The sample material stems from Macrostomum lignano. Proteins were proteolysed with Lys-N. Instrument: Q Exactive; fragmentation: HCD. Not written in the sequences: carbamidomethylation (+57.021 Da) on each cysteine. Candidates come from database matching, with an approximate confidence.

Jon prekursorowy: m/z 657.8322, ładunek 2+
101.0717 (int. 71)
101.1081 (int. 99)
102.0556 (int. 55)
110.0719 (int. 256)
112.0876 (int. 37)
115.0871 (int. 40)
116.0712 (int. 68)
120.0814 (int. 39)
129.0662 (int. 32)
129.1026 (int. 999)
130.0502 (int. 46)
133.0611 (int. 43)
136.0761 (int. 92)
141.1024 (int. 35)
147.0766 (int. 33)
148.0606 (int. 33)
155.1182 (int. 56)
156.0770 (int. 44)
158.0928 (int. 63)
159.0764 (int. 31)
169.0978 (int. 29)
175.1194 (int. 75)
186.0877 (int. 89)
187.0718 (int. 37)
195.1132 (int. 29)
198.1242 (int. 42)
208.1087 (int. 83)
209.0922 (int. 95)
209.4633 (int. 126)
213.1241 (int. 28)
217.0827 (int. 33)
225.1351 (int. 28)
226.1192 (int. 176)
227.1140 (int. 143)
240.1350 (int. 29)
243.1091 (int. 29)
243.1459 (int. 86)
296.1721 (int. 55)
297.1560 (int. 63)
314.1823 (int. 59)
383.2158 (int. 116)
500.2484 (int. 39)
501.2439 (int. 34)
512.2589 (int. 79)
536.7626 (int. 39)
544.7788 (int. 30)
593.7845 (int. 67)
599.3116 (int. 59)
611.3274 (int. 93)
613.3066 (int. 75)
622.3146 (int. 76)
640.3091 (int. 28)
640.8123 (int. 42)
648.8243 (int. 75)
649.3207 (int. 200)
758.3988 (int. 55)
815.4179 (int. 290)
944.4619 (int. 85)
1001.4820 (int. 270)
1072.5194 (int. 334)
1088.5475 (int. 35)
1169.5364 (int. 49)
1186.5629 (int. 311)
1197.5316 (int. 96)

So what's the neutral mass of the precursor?
In daltons, 1313.650, from (m/z − 1.00728) × 2.

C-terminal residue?
Alanine, A.

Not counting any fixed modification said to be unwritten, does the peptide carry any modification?
No, none to report.

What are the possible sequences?
KNAGEGFVERHA
Reliability: 0.99
Runners-up: -

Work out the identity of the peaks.
| m/z | ion |
|---|---|
| 227.11 | y2 |
| 383.22 | y3 |
| 512.26 | y4 |
| 611.33 | y5 |
| 758.40 | y6 |
| 815.42 | y7 |
| 944.46 | y8 |
| 1001.48 | y9 |
| 501.24 | y9^2 |
| 1072.52 | y10 |
| 536.76 | y10^2 |
| 1186.56 | y11 |
| 593.78 | y11^2 |
| 243.15 | b2 |
| 314.18 | b3 |
| 500.25 | b5 |
| 1088.55 | b10 |
| 544.78 | b10^2 |
| 613.31 | b11^2 |
| 1169.54 | y11-17 |
| 225.14 | b2-18 |
| 226.12 | b2-17 |
| 296.17 | b3-18 |
| 297.16 | b3-17 |
| 101.11 | a1 |
| 648.82 | precursor-18^2 |
| 649.32 | precursor-17^2 |
| 101.07 | int AG-28 |
| 129.07 | int AG |
| 158.09 | int NA-28 |
| 159.08 | int GE-28 |
| 186.09 | int NA |
| 187.07 | int GE |
| 243.11 | int NAG |
| 102.06 | E immonium |
| 110.07 | H immonium |
| 112.09 | R-17 immonium |
| 120.08 | F immonium |

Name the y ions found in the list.
y2, y3, y4, y5, y6, y7, y8, y9, y10 and y11.

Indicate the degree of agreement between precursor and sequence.
With a calculated m/z of 657.8311, the error comes to +1.7 ppm.

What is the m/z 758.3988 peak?
The ion observed at m/z 758.3988 is y6. It represents the last 6 residues (FVERHA), charge 1+.

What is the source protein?
Secreted protein (A0A1I8I3R7), residues 166 to 177; it is shared, with other genes numbering 2.